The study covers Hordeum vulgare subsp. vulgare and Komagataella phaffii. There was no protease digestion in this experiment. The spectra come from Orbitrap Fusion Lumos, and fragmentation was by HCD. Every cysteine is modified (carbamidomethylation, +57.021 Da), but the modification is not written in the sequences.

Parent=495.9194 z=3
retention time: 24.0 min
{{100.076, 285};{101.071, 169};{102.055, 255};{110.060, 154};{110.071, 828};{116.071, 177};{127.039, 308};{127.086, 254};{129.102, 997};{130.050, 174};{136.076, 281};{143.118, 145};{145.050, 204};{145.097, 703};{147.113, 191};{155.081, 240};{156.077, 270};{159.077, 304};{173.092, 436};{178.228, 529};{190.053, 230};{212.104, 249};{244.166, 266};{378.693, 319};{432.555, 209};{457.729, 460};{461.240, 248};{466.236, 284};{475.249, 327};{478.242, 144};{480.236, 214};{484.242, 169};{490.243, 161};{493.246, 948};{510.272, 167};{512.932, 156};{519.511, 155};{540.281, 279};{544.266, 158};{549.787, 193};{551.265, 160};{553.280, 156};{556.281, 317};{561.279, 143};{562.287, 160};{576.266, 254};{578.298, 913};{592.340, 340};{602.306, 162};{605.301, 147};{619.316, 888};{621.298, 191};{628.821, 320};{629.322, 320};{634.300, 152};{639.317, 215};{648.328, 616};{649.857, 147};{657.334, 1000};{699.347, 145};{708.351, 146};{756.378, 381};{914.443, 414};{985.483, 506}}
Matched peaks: 110.071: H immonium, 145.097: a2, 155.081: b2-H2O, 159.077: internal TG, 173.092: b2, 212.104: b3-H2O, 378.693: y8²⁺, 457.729: y10²⁺, 484.242: y11-H2O²⁺, 490.243: precursor-NH3³⁺, 493.246: y11²⁺, 549.787: y12²⁺, 562.287: y6, 578.298: y13²⁺, 619.316: y7, 628.821: y14²⁺, 629.322: b8, 648.328: y15-H2O²⁺, 657.334: y15²⁺, 699.347: y16-NH3²⁺, 756.378: y8, 914.443: y10, 985.483: y11
Leading candidate: ATGTGIAGTHGTGRTAG (very strong)
Mods: none
Formula: C59H100N22O23
Theoretical neutral mass: 1484.7332 Da
Precursor mass error: +2.2 ppm
Cleavages seen: 10 of 16
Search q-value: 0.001
Observed mass: 1484.736 Da
Stretches of unproven order: A1-T2, T12-G17